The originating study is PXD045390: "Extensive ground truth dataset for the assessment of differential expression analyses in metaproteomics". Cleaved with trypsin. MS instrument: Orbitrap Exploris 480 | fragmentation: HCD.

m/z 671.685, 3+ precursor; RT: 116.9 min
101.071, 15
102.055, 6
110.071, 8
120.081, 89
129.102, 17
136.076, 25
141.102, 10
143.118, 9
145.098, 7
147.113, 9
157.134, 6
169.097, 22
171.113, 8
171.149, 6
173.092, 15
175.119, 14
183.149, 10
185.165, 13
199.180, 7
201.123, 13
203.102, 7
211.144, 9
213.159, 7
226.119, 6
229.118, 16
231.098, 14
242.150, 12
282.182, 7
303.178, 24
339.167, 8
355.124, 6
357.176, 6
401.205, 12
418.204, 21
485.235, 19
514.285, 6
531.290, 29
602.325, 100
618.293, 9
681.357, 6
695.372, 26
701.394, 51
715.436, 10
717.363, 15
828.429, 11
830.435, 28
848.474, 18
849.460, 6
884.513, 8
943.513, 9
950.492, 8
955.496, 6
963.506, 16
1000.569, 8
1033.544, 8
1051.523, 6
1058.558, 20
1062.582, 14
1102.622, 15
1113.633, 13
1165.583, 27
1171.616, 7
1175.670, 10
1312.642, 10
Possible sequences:
* ANGLEPLPSATNFVAIDAGR - 99%
Modified residues: none
Theoretical neutral mass: 2012.0327 Da
Share of listed intensity explained: 53%
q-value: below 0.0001
Measured neutral mass: 2012.033 Da
Order not fixed by the main ion series: A1-E5, P6-L7, P8-A10, T11-N12, A18-G19
Peaks accounted for: 175.119 y1, 303.178 y3, 418.204 y4, 531.290 y5, 602.325 y6, 701.394 y7, 485.235 b5, 695.372 b7, 950.492 b10, 1165.583 b12, 1312.642 b13, 339.167 b4-NH3, 143.118 internal-GL-CO, 145.098 internal-AT-CO, 171.113 internal-GL, 173.092 internal-AT, 183.149 internal-PL-CO, 201.123 internal-ID-CO, 211.144 internal-PL, 229.118 internal-ID, 357.176 internal-PSAT, 102.055 imm E, 120.081 imm F